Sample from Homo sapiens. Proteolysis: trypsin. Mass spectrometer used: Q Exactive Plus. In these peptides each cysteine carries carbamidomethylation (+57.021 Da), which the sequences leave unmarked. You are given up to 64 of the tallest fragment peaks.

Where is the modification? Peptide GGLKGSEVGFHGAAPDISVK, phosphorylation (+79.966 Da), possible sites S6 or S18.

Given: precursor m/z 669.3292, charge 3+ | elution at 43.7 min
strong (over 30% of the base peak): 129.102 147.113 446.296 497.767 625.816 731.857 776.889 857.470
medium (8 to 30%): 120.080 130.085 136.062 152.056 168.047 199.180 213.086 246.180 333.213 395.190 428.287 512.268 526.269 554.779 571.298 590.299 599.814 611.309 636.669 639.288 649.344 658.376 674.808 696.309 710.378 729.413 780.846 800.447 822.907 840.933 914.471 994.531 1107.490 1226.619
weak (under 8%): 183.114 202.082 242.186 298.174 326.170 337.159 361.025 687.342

Ion(s) y_4+ at 446.296, y_10++ at 497.767 and y_9+ at 857.470: match for S6, no match for S18. The location is S6: GGLKGS(+79.97)EVGFHGAAPDISVK.

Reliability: 0.99
Marked peaks:
120.080 → F immonium
129.102 → y_1-H2O+
130.085 → y_1-NH3+
147.113 → y_1+
213.086 → internal-PD
242.186 → internal-LK
246.180 → y_2+
326.170 → internal-PDI
333.213 → y_3+
337.159 → internal-HGAA
428.287 → y_4-H2O+
446.296 → y_4+
497.767 → y_10++
512.268 → internal-PDISV
526.269 → b_11-H3PO4++
554.779 → b_12-H3PO4++
571.298 → y_11++
590.299 → b_13-H3PO4++
599.814 → y_12++
611.309 → b_7-H3PO4+
625.816 → b_14-H3PO4++
636.669 → precursor-H3PO4+++
639.288 → b_13++
649.344 → y_13++
658.376 → y_6+
674.808 → b_14++
710.378 → b_8-H3PO4+
729.413 → y_7+
731.857 → b_16-H3PO4++
776.889 → y_16-H3PO4++
780.846 → b_16++
800.447 → y_8+
840.933 → y_17-H3PO4++
857.470 → y_9+
914.471 → b_10-H3PO4+
994.531 → y_10+